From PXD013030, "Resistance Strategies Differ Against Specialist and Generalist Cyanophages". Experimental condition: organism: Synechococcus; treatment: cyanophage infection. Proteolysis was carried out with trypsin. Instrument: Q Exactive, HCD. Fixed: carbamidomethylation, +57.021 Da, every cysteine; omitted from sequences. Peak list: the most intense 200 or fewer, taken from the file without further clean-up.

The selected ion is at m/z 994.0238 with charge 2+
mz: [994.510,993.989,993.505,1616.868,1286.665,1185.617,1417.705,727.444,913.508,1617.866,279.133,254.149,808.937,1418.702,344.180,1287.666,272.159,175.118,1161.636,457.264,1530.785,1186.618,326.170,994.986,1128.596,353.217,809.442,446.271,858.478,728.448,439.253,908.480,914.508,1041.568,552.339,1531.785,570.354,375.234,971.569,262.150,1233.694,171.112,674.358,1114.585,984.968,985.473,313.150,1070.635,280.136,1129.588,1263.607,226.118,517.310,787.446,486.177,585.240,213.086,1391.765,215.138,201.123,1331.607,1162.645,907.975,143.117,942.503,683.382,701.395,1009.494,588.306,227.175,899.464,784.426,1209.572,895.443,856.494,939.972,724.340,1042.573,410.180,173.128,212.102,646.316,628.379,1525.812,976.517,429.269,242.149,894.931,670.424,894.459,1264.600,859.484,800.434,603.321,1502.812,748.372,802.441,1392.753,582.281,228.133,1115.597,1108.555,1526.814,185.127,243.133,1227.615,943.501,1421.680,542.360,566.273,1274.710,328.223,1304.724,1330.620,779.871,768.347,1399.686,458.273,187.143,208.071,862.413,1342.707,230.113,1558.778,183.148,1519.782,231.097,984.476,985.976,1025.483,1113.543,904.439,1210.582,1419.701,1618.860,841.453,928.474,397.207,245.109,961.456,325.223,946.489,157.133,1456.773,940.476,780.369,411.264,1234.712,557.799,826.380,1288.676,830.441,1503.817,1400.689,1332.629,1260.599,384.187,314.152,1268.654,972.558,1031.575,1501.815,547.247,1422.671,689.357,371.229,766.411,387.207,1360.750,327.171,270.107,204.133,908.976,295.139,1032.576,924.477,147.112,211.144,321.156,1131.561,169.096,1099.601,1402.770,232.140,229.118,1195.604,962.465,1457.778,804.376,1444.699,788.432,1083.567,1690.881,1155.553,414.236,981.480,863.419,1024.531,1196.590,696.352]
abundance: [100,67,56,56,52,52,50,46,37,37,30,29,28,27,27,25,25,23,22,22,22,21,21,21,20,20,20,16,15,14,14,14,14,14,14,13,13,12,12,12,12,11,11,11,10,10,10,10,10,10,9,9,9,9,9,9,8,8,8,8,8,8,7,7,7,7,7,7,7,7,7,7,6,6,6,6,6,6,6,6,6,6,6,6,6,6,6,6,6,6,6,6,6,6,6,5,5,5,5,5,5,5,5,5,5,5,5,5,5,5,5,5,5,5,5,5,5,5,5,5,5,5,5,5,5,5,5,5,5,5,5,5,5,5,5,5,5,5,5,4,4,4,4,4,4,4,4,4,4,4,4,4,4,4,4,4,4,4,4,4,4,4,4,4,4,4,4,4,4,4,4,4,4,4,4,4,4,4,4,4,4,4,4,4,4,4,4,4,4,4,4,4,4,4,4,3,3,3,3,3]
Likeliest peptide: ETLLLMTGSQGEPLAALSR
ID confidence: 0.99
Modified residues: none | Formula: C85H147N23O29S | Calculated monoisotopic mass: 1986.0456 Da | Precursor mass error: -6.3 ppm | Share of listed intensity explained: 41% | Cleavages seen: 16 of 18 | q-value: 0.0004 | Observed mass: 1986.033 Da | Order not fixed by the main ion series: E1-T2, P13-L14
Peak labels:
m/z 175.118: y1
m/z 262.150: y2
m/z 375.234: y3
m/z 446.271: y4
m/z 517.310: y5
m/z 727.444: y7
m/z 913.508: y9
m/z 1041.568: y10
m/z 1128.596: y11
m/z 1185.617: y12
m/z 1286.665: y13
m/z 1417.705: y14
m/z 1530.785: y15
m/z 231.097: b2
m/z 344.180: b3
m/z 457.264: b4
m/z 701.395: b6
m/z 802.441: b7
m/z 946.489: b9
m/z 1131.561: b11
m/z 1260.599: b12
m/z 1024.531: y10-NH3
m/z 1268.654: y13-H2O
m/z 1399.686: y14-H2O
m/z 213.086: b2-H2O
m/z 326.170: b3-H2O
m/z 439.253: b4-H2O
m/z 552.339: b5-H2O
m/z 683.382: b6-H2O
m/z 784.426: b7-H2O
m/z 841.453: b8-H2O
m/z 928.474: b9-H2O
m/z 429.269: a4
m/z 157.133: int LA-CO
m/z 173.128: int LS-CO
m/z 183.148: int PL-CO
m/z 185.127: int LA
m/z 187.143: int TL-CO
m/z 201.123: int LS
m/z 211.144: int PL
m/z 215.138: int TL
m/z 227.175: int LL
m/z 254.149: int ALS-H2O
m/z 272.159: int ALS
m/z 328.223: int TLL
m/z 353.217: int PLAA
m/z 397.207: int GEPL
m/z 327.171: b3-H2O+i
m/z 728.448: y7+i
m/z 914.508: y9+i
m/z 1042.573: y10+i
m/z 1186.618: y12+i
m/z 1287.666: y13+i
m/z 1288.676: y13+2i
m/z 1400.689: y14-H2O+i
m/z 1418.702: y14+i
m/z 1419.701: y14+2i
m/z 1531.785: y15+i